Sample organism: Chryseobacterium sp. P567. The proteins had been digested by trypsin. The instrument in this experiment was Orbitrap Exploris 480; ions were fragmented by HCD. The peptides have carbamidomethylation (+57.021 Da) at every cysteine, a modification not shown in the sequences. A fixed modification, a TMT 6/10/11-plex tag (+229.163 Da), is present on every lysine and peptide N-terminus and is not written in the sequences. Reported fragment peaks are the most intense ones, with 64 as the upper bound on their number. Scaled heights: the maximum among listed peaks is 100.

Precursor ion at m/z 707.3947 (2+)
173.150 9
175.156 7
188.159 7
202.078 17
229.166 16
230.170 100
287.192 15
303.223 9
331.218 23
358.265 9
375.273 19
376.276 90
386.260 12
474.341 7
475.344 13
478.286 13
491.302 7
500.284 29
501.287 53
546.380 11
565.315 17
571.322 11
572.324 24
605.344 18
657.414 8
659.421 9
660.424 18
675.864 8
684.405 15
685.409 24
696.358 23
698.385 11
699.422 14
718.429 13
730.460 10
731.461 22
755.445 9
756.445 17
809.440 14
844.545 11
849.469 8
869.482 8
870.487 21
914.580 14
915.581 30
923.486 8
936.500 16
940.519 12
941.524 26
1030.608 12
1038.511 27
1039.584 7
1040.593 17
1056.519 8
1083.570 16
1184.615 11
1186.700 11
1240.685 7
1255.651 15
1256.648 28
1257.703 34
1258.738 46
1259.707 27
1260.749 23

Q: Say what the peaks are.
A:
- 230.170: whole tag
- 303.223: a1
- 331.218: b1
- 358.265: y1-H2O
- 376.276: y1
- 478.286: b2
- 491.302: y2
- 565.315: b3
- 605.344: y3
- 696.358: b4
- 698.385: prec-H2O^2+
- 718.429: y4
- 809.440: b5
- 849.469: y5
- 923.486: b6
- 936.500: y6
- 1038.511: b7
- 1083.570: y7

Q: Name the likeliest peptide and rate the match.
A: TFSMINDK
Est. probability: 0.99

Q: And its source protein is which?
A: Catalase (EG352_13540, A0AAD0YX45, Chryseobacterium indologenes), residues 198 to 205; the same sequence is also encoded elsewhere (other genes: 1).

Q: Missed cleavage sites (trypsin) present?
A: Zero.

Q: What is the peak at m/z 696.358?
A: mz=696.358; ion=b4; description=the first 4 residues (TFSM), charge 1+